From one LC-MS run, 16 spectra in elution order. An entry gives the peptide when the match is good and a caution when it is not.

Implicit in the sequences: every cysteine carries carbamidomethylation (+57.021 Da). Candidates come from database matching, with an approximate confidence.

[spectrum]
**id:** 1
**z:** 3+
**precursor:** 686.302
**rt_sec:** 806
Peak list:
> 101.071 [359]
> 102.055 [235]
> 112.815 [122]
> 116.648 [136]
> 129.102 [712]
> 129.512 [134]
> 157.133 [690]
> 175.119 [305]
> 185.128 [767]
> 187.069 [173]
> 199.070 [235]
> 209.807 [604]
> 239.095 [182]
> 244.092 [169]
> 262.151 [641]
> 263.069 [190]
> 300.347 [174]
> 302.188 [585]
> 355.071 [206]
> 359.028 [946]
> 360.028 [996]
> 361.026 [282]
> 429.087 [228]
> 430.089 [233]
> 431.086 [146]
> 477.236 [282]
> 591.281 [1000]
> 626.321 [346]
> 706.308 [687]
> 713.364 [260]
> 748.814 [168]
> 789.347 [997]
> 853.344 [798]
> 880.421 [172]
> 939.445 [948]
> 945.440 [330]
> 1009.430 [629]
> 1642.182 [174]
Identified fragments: 101.07 imm(Q), 102.06 imm(E), 157.13 a2, 175.12 y1, 185.13 b2, 244.09 int GEG, 262.15 y2, 477.24 y4, 591.28 y5, 706.31 y6, 789.35 y7-CH4SO, 853.34 y7, 945.44 y9-CH4SO, 1009.43 y9
Possible peptides:
1) LASSEGSTQGEGVM[Oxidation]DNSQSR with an M+1 precursor: 90%
Theoretical neutral mass: 2054.8811 Da
Bonds covered: 8 of 19
Protein: Uncharacterized protein (PTTT1_LOCUS37579, A0A8J9SEA8)

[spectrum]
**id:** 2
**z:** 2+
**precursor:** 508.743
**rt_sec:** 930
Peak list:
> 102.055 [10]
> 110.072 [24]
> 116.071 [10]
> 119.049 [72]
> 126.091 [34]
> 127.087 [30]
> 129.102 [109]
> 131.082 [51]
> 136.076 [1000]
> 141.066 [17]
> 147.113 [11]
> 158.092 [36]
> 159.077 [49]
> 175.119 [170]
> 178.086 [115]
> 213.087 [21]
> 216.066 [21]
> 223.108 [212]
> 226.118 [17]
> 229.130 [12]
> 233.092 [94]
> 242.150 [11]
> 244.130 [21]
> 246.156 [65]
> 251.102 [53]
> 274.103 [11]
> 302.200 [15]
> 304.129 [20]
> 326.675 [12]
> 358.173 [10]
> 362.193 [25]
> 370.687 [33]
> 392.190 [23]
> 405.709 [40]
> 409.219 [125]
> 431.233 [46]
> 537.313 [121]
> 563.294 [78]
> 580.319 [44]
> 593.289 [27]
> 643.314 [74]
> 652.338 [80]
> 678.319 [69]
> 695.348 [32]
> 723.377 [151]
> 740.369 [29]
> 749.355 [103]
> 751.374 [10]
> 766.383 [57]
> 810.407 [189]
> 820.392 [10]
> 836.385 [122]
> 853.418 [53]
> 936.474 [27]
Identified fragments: none made
Possible peptides: none found

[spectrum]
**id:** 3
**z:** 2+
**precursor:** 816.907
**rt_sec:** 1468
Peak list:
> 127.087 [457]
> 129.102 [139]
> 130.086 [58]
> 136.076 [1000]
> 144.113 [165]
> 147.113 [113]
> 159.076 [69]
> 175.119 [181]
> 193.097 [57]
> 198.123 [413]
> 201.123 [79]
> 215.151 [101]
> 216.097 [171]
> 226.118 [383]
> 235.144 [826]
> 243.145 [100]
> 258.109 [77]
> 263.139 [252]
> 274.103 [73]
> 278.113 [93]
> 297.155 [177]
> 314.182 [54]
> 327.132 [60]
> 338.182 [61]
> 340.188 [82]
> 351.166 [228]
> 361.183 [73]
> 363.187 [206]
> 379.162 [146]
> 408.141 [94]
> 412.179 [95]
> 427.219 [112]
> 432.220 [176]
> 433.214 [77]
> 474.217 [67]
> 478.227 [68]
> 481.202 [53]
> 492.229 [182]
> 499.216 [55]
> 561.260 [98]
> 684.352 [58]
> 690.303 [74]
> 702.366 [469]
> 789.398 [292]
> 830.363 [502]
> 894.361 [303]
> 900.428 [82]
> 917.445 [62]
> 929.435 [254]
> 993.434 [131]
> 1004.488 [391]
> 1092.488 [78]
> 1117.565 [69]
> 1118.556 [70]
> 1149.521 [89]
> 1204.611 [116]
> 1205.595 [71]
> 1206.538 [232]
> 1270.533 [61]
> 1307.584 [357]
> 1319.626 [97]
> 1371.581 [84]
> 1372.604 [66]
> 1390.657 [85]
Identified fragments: 129.10 y1-H2O, 130.09 y1-NH3, 144.11 a1, 147.11 y1, 215.15 a2, 226.12 b2-NH3, 243.15 b2, 258.11 int AAD, 274.10 int ADS, 297.16 b3-NH3, 314.18 b3, 340.19 int PIE, 363.19 y3, 412.18 b4-NH3, 427.22 int SPIE, 474.22 y4-H2O, 492.23 y4, 499.22 b5-NH3, 684.35 y6-H2O, 702.37 y6, 789.40 y7, 900.43 y8-NH3, 1004.49 y9, 1117.57 y10, 1204.61 y11, 1319.63 y12, 1390.66 y13
Possible peptides:
1) K[Carbamyl]AADSISQSPIESEK: 90%
Theoretical neutral mass: 1631.8002 Da
Bonds covered: 10 of 14
Protein: Uncharacterized protein (PHATR_46709, B5Y3J3)

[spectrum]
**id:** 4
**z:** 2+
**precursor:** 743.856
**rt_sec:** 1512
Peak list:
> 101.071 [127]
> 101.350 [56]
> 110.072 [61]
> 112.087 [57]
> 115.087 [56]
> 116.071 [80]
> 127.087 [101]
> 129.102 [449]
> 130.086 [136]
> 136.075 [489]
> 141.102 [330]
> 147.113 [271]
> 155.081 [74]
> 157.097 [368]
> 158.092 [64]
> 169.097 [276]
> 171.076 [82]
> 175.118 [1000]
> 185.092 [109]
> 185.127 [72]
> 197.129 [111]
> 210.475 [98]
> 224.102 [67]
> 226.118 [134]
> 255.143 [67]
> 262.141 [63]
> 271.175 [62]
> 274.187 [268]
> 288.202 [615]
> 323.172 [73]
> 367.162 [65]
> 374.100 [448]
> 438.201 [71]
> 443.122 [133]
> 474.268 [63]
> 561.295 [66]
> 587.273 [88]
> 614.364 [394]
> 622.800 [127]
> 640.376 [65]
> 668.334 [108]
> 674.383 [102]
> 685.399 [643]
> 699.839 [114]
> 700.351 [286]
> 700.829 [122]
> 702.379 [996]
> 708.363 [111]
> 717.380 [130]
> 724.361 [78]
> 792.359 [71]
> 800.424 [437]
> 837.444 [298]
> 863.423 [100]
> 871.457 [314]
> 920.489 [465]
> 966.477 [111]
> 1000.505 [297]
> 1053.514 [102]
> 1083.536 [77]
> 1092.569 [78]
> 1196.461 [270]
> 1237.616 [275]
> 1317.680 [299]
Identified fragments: 112.09 imm(R-NH3), 157.10 a2, 158.09 y1-NH3, 175.12 y1, 185.09 b2, 224.10 b3-H2O, 226.12 int AGP, 614.36 y6, 622.80 y12++, 685.40 y7, 699.84 y14++, 800.42 y8, 871.46 y9, 1000.51 y10, 1083.54 y11-CH4SO, 1237.62 y13-CH4SO
Possible peptides:
1) SPGPM[Oxidation]EADAGPLATR with an M+1 precursor: 99%
Theoretical neutral mass: 1484.6929 Da
Bonds covered: 9 of 14
Protein: Succinate dehydrogenase [ubiquinone] cytochrome b small subunit (PTTT1_LOCUS25552, A0A8J9T6V0)

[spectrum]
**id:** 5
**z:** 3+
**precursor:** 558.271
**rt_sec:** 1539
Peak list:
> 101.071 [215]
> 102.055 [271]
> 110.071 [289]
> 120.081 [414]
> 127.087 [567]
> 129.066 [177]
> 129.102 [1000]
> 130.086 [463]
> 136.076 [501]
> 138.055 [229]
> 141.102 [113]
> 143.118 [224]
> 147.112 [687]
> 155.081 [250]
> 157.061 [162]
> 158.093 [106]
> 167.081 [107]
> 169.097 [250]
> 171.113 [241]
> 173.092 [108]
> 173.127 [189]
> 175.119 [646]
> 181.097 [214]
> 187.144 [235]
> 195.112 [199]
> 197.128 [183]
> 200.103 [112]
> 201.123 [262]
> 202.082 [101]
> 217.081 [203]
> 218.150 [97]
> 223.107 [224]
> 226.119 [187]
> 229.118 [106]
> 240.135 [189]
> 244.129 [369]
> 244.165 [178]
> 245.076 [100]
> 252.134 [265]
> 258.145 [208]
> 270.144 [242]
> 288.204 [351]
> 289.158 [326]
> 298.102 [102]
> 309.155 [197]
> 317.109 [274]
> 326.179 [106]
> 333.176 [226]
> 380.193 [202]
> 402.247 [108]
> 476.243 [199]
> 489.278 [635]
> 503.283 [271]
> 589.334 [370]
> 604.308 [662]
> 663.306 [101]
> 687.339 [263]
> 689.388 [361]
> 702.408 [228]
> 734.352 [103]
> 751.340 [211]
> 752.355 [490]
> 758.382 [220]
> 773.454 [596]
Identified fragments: 102.06 a1, 110.07 imm(H), 158.09 y1-NH3, 173.09 a2, 175.12 y1, 240.14 int SIG-H2O, 258.15 int SIG, 289.16 y3, 402.25 y4, 489.28 y5, 604.31 y6, 663.31 b6-H2O, 687.34 y7-CH4SO, 734.35 b7-H2O, 751.34 y7, 752.36 b7, 758.38 y8-CH4SO
Possible peptides:
1) EAHETLAVAM[Oxidation]N[Deamidated]SIGGR: 90%
Theoretical neutral mass: 1671.7886 Da
Bonds covered: 7 of 15
Protein: glutamate synthase (ferredoxin) (GltX, B7GAZ5)

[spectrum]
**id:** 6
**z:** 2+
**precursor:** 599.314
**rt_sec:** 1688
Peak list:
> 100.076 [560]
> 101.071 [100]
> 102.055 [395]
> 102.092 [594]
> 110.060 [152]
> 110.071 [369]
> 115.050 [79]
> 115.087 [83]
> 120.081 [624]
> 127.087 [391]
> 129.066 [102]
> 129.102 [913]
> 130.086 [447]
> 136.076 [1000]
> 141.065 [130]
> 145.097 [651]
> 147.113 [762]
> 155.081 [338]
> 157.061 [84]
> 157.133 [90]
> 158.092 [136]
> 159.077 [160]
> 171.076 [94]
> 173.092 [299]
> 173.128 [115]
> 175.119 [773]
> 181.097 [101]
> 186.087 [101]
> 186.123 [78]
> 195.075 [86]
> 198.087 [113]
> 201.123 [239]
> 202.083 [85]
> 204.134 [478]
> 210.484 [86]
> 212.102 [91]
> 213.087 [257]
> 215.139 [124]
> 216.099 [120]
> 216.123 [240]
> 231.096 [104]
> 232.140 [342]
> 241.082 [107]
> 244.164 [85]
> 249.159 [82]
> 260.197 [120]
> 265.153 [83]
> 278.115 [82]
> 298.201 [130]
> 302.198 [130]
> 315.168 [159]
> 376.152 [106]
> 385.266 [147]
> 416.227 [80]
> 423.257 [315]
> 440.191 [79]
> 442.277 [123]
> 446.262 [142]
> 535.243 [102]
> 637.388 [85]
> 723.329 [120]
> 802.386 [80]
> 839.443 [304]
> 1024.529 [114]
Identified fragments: 129.10 y1-H2O, 130.09 y1-NH3, 136.08 imm(Y), 145.10 a2, 147.11 y1, 155.08 b2-H2O, 173.09 b2, 186.09 int GGA, 198.09 int TGG-H2O, 212.10 b3-H2O, 216.10 int TGG, 260.20 y2, 423.26 y3, 637.39 y5, 839.44 y7, 1024.53 y10
Possible peptides:
1) ATGGADSTIYLK with an M+1 precursor: 99%
Theoretical neutral mass: 1195.6085 Da
Bonds covered: 6 of 11
Protein: DUF1995 domain-containing protein (PHATRDRAFT_45117, B7FWI5)

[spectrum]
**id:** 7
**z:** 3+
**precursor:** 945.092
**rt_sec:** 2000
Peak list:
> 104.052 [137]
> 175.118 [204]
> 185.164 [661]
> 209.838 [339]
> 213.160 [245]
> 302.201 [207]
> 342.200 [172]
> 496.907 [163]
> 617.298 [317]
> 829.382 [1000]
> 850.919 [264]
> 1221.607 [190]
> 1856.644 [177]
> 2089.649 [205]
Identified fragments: 104.05 imm(M), 175.12 y1, 185.16 a2, 213.16 b2, 342.20 b3, 617.30 y5, 829.38 y7
Possible peptides:
1) LVELQEAHSQAM[Oxidation]EASSGSMPDQEANR with an M+2 precursor: 30%
2) LVELQEAHSQAMEASSGSM[Oxidation]PDQEANR with an M+2 precursor: 25%
Too few site-determining ions to place the modification firmly.

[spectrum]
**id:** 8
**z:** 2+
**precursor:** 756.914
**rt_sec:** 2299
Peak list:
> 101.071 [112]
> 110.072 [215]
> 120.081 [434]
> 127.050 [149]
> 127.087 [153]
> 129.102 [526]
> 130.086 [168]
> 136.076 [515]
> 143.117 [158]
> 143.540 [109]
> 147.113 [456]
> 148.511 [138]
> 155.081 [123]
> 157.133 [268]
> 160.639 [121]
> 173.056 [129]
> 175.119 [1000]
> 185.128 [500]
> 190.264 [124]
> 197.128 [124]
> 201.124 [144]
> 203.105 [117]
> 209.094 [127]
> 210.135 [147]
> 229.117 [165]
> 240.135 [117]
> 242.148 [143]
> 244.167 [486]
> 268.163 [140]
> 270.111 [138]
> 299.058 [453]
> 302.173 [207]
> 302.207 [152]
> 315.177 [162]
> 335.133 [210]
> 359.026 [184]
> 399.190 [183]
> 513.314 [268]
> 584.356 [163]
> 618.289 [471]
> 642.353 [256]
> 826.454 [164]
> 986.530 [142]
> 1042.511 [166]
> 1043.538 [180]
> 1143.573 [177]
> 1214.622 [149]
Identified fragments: 101.07 imm(Q), 157.13 a2, 175.12 y1, 185.13 b2, 513.31 y4, 584.36 y5, 826.45 y7, 1042.51 y9, 1143.57 y10, 1214.62 y11
Possible peptides:
1) ALLATTDNQAPLQR with an M+1 precursor: 99%
Theoretical neutral mass: 1510.8104 Da
Bonds covered: 8 of 13
Protein: Phosphoacetylglucosamine mutase (PTTT1_LOCUS31593, A0A8J9SCC2)

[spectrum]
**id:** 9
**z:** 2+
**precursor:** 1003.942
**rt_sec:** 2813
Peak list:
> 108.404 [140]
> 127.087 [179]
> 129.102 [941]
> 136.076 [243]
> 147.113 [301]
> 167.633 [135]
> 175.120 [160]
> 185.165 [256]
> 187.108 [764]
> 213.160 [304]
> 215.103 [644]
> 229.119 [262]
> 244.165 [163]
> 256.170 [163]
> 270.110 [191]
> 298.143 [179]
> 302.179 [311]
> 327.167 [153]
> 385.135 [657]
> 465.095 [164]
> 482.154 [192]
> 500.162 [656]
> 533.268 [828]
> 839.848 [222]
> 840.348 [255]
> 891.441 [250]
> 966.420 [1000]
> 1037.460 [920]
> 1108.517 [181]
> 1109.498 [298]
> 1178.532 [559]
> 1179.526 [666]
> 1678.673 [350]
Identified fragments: 175.12 y1, 185.17 int VL-CO, 187.11 a2, 213.16 int VL, 215.10 b2, 385.14 int PGDD, 500.16 int PGDDD, 533.27 y4, 839.85 y17++, 840.35 y17++ iso1, 966.42 y9, 1037.46 y10, 1108.52 y11, 1179.53 y12, 1678.67 y17
Possible peptides:
1) DVLPGDDDAAAGGGFDQETR with an M+1 precursor: 90%
Theoretical neutral mass: 2004.8661 Da
Bonds covered: 8 of 19
Protein: BSD domain-containing protein (PHATR_43960, B5Y4W9)

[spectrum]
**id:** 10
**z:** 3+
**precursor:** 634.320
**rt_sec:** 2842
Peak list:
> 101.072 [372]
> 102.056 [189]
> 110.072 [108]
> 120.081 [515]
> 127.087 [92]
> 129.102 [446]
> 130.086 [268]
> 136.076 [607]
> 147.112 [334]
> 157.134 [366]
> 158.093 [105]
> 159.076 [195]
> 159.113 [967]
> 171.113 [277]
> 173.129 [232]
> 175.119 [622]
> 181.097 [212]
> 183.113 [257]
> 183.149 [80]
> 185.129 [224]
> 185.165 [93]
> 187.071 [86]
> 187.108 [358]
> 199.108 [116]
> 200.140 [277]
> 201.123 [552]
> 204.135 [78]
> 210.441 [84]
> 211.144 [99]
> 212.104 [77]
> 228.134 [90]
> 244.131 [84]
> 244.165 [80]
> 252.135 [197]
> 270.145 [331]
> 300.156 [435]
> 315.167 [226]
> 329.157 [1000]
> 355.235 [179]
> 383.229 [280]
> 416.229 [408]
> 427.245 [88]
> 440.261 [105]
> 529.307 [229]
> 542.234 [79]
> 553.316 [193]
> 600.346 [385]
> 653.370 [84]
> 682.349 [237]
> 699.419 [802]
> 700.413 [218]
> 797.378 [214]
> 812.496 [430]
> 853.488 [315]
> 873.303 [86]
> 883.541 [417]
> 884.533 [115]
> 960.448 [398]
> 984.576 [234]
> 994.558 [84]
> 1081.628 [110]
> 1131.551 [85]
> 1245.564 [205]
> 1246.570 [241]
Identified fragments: 101.07 imm(Q), 102.06 imm(E), 136.08 imm(Y), 158.09 y1-NH3, 159.11 a2, 175.12 y1, 187.11 b2, 315.17 b3, 553.32 y4, 682.35 y5, 797.38 y6, 960.45 y7, 1245.56 y10, 1246.57 y10 iso1
Possible peptides:
1) SVQVLQDGIYDESYKR with an M+1 precursor: 98%
Theoretical neutral mass: 1898.9374 Da
Bonds covered: 8 of 15
Protein: Uncharacterized protein (PHATRDRAFT_43322, B7FRV5)

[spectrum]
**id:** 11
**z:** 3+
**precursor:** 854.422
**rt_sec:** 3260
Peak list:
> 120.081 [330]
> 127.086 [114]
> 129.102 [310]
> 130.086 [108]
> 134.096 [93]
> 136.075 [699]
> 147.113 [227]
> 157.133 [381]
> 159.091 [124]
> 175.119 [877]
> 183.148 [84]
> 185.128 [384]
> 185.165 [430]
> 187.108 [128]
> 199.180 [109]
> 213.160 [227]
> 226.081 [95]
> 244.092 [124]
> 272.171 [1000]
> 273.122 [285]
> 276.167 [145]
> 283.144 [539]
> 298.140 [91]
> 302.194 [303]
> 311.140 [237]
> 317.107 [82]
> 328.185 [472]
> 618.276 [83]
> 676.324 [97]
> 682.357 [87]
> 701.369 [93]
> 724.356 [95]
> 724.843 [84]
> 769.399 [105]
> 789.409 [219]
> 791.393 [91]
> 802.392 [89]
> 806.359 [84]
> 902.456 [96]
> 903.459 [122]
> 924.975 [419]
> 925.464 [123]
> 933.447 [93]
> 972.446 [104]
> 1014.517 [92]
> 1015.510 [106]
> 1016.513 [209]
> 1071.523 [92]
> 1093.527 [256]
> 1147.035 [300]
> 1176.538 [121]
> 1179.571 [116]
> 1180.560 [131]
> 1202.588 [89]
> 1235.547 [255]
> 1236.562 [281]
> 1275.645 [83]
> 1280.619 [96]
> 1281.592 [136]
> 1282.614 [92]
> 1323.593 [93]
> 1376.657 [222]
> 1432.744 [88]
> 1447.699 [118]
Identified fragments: 157.13 a2, 175.12 y1, 185.13 b2, 276.17 y2, 317.11 int NSD, 328.19 int DVL, 676.32 y6, 724.36 y13++, 802.39 y15++, 933.45 y8, 1176.54 y10, 1179.57 y22-H2O++, 1280.62 parent++, 1376.66 y12, 1447.70 y13
Possible peptides:
1) LAENSDVLDGVATVDQKEEAAETR with an M+1 precursor: 85%
Theoretical neutral mass: 2559.2300 Da
Bonds covered: 9 of 23
Protein: RNA helicase (PTTT1_LOCUS40866, A0A8J9TUN7)

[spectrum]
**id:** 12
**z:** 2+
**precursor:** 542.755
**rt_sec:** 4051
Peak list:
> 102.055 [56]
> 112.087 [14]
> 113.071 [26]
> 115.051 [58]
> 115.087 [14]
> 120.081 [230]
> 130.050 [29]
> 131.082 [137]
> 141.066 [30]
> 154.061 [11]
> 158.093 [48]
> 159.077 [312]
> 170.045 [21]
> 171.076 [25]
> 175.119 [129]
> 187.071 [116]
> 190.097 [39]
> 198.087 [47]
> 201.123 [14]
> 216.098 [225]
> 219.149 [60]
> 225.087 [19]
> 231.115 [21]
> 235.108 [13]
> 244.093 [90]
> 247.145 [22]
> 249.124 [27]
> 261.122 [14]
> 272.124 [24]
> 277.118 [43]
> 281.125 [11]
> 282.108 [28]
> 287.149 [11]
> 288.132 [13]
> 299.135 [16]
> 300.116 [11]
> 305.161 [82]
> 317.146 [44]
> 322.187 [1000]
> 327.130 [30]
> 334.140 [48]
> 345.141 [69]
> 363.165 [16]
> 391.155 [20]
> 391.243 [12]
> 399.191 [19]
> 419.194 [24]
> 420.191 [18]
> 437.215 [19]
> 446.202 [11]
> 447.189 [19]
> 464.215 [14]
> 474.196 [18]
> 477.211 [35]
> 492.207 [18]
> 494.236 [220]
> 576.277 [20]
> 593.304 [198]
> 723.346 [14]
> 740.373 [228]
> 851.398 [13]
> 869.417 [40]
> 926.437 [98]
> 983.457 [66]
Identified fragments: 102.06 imm(E), 112.09 imm(R-NH3), 115.05 int GG, 120.08 imm(F), 131.08 a2, 141.07 b2-H2O, 158.09 y1-NH3, 159.08 b2, 175.12 y1, 187.07 int GE, 198.09 b3-H2O, 216.10 b3, 219.15 int FV-CO, 244.09 int GGE, 247.15 int FV, 249.12 int EF-CO, 272.12 int VGD, 277.12 int EF, 305.16 y2-NH3, 317.15 a4, 322.19 y2, 327.13 b4-H2O, 334.14 int GEF, 345.14 b4, 419.19 int FVGD, 420.19 y3-NH3, 437.22 y3, 464.22 a5, 474.20 b5-H2O, 477.21 y4-NH3, 492.21 b5, 494.24 y4, 576.28 y5-NH3, 593.30 y5, 723.35 y6-NH3, 740.37 y6, 851.40 y7-H2O, 869.42 y7, 926.44 y8, 983.46 y9
Possible peptides:
1) TGGEFVGDFR: 99%
Theoretical neutral mass: 1083.4985 Da
Bonds covered: 9 of 9

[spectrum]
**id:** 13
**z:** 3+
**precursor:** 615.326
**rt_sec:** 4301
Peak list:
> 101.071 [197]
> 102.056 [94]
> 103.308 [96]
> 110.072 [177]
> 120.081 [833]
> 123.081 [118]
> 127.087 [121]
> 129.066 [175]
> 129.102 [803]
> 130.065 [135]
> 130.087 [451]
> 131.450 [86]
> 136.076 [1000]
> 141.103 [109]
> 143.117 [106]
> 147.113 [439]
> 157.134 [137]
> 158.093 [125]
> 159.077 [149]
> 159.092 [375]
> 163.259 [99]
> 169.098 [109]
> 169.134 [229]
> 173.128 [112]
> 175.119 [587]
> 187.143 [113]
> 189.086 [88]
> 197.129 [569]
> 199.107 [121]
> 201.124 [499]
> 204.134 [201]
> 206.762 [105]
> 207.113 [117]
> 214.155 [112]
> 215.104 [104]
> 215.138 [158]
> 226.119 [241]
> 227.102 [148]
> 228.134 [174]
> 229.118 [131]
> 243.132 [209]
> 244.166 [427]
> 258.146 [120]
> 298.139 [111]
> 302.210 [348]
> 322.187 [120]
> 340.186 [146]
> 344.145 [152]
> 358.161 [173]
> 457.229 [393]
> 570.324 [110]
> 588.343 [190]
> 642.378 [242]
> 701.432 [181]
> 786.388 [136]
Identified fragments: 101.07 imm(Q), 102.06 imm(E), 129.10 y1-H2O, 130.09 y1-NH3, 147.11 y1, 215.14 a2, 243.13 b2, 244.17 y2, 358.16 b3, 457.23 b4, 570.32 b5
Possible peptides:
1) IEDVLPVVQEASTM[Oxidation]APK with an M+1 precursor: 60%

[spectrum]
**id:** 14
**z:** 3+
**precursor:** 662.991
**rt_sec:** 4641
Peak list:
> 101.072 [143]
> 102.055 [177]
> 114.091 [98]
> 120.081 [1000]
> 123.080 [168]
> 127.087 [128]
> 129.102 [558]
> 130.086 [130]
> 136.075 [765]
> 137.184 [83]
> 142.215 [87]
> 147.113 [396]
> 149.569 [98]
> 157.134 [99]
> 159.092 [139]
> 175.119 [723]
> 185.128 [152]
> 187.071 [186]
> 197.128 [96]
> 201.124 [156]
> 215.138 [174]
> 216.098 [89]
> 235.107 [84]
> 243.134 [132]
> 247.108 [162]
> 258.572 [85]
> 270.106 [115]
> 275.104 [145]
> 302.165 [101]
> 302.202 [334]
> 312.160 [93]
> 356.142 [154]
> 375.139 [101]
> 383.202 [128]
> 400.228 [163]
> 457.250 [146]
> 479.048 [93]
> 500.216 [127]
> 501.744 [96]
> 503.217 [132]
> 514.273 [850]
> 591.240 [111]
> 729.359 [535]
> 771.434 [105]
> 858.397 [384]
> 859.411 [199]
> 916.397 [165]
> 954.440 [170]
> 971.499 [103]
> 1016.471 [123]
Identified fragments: 101.07 imm(Q), 102.06 imm(E), 120.08 imm(F), 175.12 y1, 356.14 int PEE, 383.20 y4-NH3, 400.23 y4, 457.25 y5, 514.27 y6, 729.36 y8, 858.40 y9, 916.40 b8, 971.50 y10
Possible peptides:
1) IGPEEFQDVLESQGGPGAR with an M+1 precursor: 90%
Theoretical neutral mass: 1984.9490 Da
Bonds covered: 8 of 18
Protein: Amine oxidase domain-containing protein (PTTT1_LOCUS54454, A0A8J9SYE4)

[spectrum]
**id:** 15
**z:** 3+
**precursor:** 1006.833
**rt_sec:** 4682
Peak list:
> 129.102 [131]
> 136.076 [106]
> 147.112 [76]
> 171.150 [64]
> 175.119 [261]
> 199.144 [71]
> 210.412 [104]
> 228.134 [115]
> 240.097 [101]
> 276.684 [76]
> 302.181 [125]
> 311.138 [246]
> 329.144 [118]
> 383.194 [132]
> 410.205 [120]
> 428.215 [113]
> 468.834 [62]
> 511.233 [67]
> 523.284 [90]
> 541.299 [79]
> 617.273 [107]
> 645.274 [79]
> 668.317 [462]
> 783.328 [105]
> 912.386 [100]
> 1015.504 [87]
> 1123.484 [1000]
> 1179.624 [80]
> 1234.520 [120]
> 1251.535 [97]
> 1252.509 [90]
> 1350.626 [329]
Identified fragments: 136.08 imm(Y), 171.15 int VV-CO, 175.12 y1, 199.14 int VV, 228.13 int VQ, 240.10 b2-H2O, 311.14 b3-H2O, 329.14 b3, 410.21 b4-H2O, 428.22 b4, 523.28 b5-H2O, 541.30 b5, 617.27 y10-H2O++, 668.32 y5, 912.39 y7, 1123.48 y9, 1234.52 y10-NH3, 1251.54 y10
Possible peptides:
1) EQAVILVDKDDGSVVVVQPNEDGSYWR with an M+1 precursor: 90%
Theoretical neutral mass: 3016.4778 Da
Bonds covered: 8 of 26
Protein: Calcineurin-like phosphoesterase domain-containing protein (PHATRDRAFT_48680, B7G833)

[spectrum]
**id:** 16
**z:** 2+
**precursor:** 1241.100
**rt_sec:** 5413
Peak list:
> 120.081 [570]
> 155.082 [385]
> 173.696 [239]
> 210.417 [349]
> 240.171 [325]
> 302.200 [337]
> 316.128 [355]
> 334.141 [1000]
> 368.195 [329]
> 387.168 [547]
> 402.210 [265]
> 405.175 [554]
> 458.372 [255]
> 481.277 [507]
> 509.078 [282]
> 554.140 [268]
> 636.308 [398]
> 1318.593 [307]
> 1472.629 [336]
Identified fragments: 120.08 imm(F), 316.13 b3-H2O, 334.14 b3, 368.20 int PGVN, 387.17 b4-H2O, 405.18 b4, 481.28 int PGVNI
Possible peptides:
1) EGFAIPGVNIVGTNSINACM[Oxidation]EAAK with an M+2 precursor: 35%
2) EGFAIPGVN[Deamidated]IVGTNSINACM[Oxidation]EAAK with an M+1 precursor: 10%
3) EGFAIPGVNIVGTN[Deamidated]SINACM[Oxidation]EAAK with an M+1 precursor: 5%
A deamidated peptide is hard to tell from a heavier isotope of the unmodified one.

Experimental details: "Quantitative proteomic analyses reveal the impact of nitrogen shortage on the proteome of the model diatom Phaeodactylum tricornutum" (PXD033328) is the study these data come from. Sampled organism(s): Phaeodactylum tricornutum. Sample conditions: strain: Pt1 CCMP2561; material: cells; time: 7 days. Protease used: trypsin. How were the spectra acquired? On Q Exactive HF, using HCD.